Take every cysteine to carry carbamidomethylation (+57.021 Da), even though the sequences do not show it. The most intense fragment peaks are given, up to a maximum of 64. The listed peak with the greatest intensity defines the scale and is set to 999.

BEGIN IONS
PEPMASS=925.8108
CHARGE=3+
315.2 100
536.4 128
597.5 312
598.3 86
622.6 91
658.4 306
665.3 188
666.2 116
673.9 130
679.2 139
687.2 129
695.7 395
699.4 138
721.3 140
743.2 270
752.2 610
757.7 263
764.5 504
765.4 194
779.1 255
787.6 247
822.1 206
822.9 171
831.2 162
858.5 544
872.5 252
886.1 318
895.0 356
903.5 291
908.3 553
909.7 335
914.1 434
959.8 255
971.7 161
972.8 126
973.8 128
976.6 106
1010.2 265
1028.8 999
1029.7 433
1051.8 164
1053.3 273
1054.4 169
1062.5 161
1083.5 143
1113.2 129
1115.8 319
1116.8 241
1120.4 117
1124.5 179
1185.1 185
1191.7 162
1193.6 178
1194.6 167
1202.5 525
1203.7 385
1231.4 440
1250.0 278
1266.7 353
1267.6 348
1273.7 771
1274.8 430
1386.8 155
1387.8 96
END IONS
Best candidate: [Delta:H(2)C(2)]-NHEEEVKGLQAQIASSGLTVEVDAPK
Confidence in the match: fairly confident, 85%
Not ruled out: other (doubtful, 15%)
Modified residues: an acetaldehyde adduct on the N-terminus
Calculated monoisotopic mass: 2774.4087 Da
Intensity explained: 63%
Bond coverage: 19 of 25
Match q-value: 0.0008
From protein: Keratin, type I cytoskeletal 18 (KRT18, P05783)
Taxon: Homo sapiens
Peak labels:
- y3, 315.2
- y6, 658.4
- y8, 858.5
- y9, 971.7
- y10, 1028.8
- y11, 1115.8
- y12, 1202.5
- y13, 1273.7
- y14, 1386.8
- y18²⁺, 914.1
- y23²⁺, 1185.1
- y24²⁺, 1250.0
- b4, 536.4
- b5, 665.3
- b6, 764.5
- b9, 1062.5
- b12²⁺, 695.7
- b13²⁺, 752.2
- b14²⁺, 787.6
- b15²⁺, 831.2
- b18²⁺, 959.8
- b19²⁺, 1010.2
- b19³⁺, 673.9
- b21²⁺, 1124.5
- b23²⁺, 1231.4
- b24²⁺, 1266.7
- b15-H2O²⁺, 822.1
- y7 or y15²⁺, 757.7
- b6 M+1, 765.4
- y9 M+1, 972.8
- y10 M+1, 1029.7
- y11 M+1, 1116.8
- y13 M+1, 1274.8
- y14 M+1, 1387.8

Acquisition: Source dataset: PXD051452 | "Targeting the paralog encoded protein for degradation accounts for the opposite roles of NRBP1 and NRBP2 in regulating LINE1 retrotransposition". Species: Homo sapiens. Conditions of this sample: strain: MCF-7; material: cells; extract: immunoprecipitate, in-gel trypsin digest. The protein sample was treated with trypsin for digestion. Low-resolution MS/MS; allow 0.5 m/z on fragment masses.